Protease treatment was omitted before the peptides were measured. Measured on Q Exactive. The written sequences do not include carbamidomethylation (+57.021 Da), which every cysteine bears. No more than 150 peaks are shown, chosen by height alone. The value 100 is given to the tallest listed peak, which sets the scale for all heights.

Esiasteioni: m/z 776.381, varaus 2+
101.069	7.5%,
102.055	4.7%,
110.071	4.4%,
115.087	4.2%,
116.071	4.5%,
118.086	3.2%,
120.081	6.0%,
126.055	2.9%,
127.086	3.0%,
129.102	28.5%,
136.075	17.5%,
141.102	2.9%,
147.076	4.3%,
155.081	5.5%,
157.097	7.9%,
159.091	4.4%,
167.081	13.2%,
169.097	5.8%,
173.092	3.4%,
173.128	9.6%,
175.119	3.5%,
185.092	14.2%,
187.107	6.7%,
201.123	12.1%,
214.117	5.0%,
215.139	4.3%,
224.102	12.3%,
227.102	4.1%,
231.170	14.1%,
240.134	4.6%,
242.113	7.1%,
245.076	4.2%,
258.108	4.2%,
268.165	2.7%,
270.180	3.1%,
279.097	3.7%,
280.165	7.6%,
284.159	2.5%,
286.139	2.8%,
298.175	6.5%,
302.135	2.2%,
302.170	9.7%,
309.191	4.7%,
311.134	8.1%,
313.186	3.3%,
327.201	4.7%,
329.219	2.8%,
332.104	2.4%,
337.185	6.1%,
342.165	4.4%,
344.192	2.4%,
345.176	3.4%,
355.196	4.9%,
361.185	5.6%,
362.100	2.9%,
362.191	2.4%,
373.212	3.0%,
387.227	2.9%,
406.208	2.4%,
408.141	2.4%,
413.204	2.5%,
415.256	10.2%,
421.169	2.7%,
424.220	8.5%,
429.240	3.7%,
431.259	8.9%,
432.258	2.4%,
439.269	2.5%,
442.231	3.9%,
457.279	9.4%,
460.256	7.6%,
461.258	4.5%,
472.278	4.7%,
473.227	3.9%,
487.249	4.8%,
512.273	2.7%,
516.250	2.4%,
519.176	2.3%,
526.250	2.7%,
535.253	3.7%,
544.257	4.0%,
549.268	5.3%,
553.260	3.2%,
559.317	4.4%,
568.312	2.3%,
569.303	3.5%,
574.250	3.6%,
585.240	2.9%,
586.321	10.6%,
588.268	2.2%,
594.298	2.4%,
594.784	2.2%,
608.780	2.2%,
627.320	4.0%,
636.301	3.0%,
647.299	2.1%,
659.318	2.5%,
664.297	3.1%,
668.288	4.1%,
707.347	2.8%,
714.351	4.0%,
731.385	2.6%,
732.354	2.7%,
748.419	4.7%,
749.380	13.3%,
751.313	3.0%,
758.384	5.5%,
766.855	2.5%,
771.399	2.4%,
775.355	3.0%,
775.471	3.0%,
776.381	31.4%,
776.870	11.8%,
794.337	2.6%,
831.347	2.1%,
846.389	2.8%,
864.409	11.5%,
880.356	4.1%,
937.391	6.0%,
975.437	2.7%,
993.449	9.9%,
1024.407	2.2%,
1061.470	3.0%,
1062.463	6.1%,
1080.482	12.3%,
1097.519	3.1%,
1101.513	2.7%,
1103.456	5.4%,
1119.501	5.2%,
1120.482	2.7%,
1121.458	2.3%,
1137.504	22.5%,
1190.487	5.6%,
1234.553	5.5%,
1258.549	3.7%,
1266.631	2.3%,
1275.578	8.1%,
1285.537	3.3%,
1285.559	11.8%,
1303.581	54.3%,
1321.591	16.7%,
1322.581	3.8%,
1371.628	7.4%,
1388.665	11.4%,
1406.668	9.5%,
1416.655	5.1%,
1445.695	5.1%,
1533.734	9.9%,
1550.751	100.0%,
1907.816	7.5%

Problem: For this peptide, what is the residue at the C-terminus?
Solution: The residue is valine (V).

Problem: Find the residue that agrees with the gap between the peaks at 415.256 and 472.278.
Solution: Difference 57.022, in line with glycine (G) (residue mass 57.021).

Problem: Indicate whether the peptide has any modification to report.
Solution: Nope.

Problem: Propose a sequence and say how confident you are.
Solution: ISKQEYDESGPSIV
Posterior probability: 99%

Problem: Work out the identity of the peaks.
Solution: 101.069 is immonium Q; 102.055 is immonium E; 118.086 is y1; 136.075 is immonium Y; 173.128 is a2; 201.123 is b2; 224.102 is SGP-18 internal; 231.170 is y2; 242.113 is SGP internal; 280.165 is PSI-18 internal; 298.175 is PSI internal; 329.219 is b3; 344.192 is SKQ internal; 355.196 is GPSI internal; 408.141 is EYD internal; 415.256 is y4; 421.169 is QEY internal; 439.269 is b4-18; 457.279 is b4; 472.278 is y5; 549.268 is KQEY internal; 568.312 is b5-18; 586.321 is b5; 608.780 is b11-18^2; 732.354 is b6-17; 749.380 is b6; 776.381 is parent^2; 846.389 is b7-18; 864.409 is b7; 975.437 is b8-18; 993.449 is b8; 1062.463 is b9-18; 1080.482 is b9; 1119.501 is b10-18; 1120.482 is b10-17; 1137.504 is b10; 1234.553 is b11; 1303.581 is b12-18; 1321.591 is b12; 1416.655 is b13-18

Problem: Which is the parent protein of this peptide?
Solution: Actin, cytoplasmic 2 (Actg1, P63260), residues 357 to 370 (shared; other genes: 1).

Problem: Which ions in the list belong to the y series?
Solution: y1, y2, y4 and y5.

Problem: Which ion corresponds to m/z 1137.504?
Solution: m/z 1137.504 is assigned as b10, that is, the first 10 residues (ISKQEYDESG), charge 1+.

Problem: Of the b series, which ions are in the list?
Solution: b2, b3, b4, b5, b6, b7, b8, b9, b10, b11 and b12.